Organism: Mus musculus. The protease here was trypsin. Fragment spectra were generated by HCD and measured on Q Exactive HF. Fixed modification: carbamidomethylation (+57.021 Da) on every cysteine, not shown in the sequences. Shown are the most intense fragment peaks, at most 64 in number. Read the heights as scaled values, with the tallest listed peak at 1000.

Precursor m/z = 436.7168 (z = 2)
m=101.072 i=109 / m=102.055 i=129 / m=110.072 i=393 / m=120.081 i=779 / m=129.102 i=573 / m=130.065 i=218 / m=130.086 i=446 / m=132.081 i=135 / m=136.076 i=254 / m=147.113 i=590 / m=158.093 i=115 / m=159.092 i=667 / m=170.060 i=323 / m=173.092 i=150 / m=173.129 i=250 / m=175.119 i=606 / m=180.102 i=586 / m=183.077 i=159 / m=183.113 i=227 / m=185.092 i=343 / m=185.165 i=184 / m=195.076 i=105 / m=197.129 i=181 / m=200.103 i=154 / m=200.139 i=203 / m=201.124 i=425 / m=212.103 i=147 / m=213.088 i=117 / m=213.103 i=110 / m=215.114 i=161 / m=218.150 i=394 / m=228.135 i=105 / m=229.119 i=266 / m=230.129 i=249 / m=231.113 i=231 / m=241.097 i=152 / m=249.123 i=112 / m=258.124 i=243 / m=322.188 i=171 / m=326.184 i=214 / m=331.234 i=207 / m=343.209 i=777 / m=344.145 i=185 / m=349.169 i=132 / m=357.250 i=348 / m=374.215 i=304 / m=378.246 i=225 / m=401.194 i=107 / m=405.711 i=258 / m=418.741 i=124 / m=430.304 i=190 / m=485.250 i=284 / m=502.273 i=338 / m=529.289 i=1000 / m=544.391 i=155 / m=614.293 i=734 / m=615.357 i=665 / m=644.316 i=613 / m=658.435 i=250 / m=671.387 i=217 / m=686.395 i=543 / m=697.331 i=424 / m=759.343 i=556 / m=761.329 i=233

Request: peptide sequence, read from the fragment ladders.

For precursor m/z 436.7168 and charge 2+: neutral mass 871.419 Da.

y-ion ladder, read starting at the C-terminus, from H2O plus a proton (19.018):
y1 175.119: +156.101 = R
y3 343.209: +168.090 = perhaps A + P (order unknown)
y4 529.289: +186.080 = W
y5 644.316: +115.027 = D
y6 759.343: +115.027 = D
From the last y ion to the whole peptide (MH+): 113.08 = L/I

b ladder from the N-terminus, baseline proton = 1.007:
b2 229.119: +228.112 = perhaps D + L/I, or E + V, or M + P (order unknown)
b3 344.145: +115.026 = D

Together the steps give LDDW<168.090>R, with each open stretch written as its mass. I and L are not distinguished.

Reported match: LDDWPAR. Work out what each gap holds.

The gap of 168.090 is PA, calculated 168.090.
Whole peptide: calculated 871.419 Da, measured 871.419.

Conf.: 0.99
Peak annotations: y1-NH3 = 158.093 | imm W = 159.092 | y1 = 175.119 | a2 = 201.124 | b2 = 229.119 | y3-NH3 = 326.184 | y3 = 343.209 | b3 = 344.145 | y4 = 529.289 | y5 = 644.316 | y6 = 759.343
Likely co-fragmented peptide: WALQAGAR, charge 2, m/z 436.74; its peaks: b2 = 258.124 | y4 = 374.215 | y5 = 502.273 | y6 = 615.357 | y7 = 686.395